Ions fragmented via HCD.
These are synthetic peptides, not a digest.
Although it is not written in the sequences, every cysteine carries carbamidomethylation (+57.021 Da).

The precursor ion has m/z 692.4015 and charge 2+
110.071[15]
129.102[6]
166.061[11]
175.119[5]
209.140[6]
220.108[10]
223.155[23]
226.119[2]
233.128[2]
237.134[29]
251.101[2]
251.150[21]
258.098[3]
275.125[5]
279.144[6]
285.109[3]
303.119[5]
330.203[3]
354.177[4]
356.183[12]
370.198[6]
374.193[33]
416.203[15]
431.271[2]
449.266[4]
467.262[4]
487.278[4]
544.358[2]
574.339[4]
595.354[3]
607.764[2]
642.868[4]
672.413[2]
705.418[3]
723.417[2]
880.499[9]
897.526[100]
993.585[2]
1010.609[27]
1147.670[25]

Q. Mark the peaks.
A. y1 +R (175.12); y3 +KQ (431.27); y4 +L (544.36); y5 +Q (672.41); y7 +PQ (897.53); y7²⁺ (449.27); y8 +L (1010.61); y9 +H (1147.67); y9²⁺ (574.34); y10²⁺ +H (642.87); b2 +VH (237.13); b3 +H (374.19); b4 +L (487.28); y7-NH3 (880.50); y8-NH3 (993.59); b3-H2O (356.18); a2 (209.14); int. HL-CO (223.16); int. PQ (226.12); int. HL (251.15); int. HH (275.13); int. PQQ (354.18); int. LPQQ (467.26); int. PQQLK (595.35); int. PQQLKQ (723.42); Imm-H (110.07)

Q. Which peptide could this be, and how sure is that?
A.
1) VHHLPQQLKQR, probability 99%